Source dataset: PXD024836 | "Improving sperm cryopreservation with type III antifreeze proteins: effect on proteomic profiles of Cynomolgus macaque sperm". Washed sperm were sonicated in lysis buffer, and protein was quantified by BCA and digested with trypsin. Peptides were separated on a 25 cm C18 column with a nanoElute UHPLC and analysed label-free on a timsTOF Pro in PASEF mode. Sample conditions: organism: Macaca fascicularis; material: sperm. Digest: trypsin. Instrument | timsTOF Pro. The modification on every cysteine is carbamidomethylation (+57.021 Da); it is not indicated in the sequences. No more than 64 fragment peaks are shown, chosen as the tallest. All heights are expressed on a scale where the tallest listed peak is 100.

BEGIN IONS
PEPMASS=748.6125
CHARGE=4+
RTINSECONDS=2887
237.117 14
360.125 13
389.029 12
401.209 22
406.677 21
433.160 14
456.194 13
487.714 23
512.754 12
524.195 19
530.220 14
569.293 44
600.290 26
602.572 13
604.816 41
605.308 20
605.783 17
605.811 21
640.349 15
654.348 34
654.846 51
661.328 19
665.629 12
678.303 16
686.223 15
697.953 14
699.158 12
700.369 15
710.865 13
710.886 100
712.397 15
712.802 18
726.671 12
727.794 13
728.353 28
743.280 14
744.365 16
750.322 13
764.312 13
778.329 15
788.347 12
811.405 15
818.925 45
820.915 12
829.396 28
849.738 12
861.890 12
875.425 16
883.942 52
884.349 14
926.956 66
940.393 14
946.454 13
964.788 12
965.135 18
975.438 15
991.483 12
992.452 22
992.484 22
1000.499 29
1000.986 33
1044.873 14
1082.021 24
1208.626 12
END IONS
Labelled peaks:
  569.29 y(5)
  512.75 y(9)^2
  1208.63 y(11) +AI
  604.82 y(11)^2
  654.35 y(12)^2 +V
  710.89 y(13)^2 +I
  818.93 y(15)^2 +SE
  926.96 y(17)^2 +SE
  1000.50 y(18)^2 +F
  1082.02 y(19)^2 +Y
  964.79 y(25)^3
  600.29 b(5)
  728.35 b(6) +Q
  829.40 b(7) +T
  992.48 b(8) +Y
  678.30 b(11)^2 +FSE
  991.48 y(18)-H2O^2
  811.41 b(7)-H2O
  975.44 b(8)-NH3
  712.80 b(12)-H2O^2
  744.37 prec-NH3^4
  654.85 y(12)^2+i
Assignment: VDKEQQTYFSESEIVAISRPDSSFTK
Estimated confidence: 90%
Mods: none; Calculated mass: 2990.4509 Da; Matched intensity: 49%; Cleavages seen: 12 of 25; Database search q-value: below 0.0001